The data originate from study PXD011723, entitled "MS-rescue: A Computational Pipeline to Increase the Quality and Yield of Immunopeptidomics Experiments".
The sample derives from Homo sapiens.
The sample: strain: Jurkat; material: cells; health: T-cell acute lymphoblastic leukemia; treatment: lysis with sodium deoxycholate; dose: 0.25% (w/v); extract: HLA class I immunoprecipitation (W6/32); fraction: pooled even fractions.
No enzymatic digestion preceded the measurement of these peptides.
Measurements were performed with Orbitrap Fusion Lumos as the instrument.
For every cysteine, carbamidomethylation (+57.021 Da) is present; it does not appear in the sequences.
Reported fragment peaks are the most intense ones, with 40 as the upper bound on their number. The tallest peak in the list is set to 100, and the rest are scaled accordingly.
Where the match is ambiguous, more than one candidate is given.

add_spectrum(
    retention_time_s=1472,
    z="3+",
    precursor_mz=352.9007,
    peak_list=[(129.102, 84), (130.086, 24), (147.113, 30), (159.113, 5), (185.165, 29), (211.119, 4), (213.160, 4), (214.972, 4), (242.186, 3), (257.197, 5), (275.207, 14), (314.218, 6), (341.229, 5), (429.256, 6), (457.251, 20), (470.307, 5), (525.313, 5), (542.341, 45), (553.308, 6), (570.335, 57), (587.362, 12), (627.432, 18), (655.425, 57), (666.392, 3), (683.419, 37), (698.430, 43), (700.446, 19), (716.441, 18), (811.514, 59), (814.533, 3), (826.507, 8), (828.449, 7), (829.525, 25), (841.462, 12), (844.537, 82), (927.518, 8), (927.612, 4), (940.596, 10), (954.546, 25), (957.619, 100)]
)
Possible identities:
1) VLARTQIKK (99%)
Modified residues: none | Chemical formula: C47H89N15O12 | Calculated mass: 1055.6815 Da | Mass error: -1.2 ppm | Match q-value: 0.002 | Protein match: T-cell antigen CD7 (CD7, P09564) | Taxon: Homo sapiens | Residues whose order the peaks leave open: A3-I7
Matched peaks: 129.102 [y1-H2O], 130.086 [y1-NH3], 147.113 [y1], 185.165 [a2], 213.160 [b2], 257.197 [y2-H2O], 275.207 [y2], 341.229 [int LAR], 457.251 [int ARTQ], 470.307 [y8-H2O^2], 844.537 [y7], 940.596 [y8-NH3], 957.619 [y8]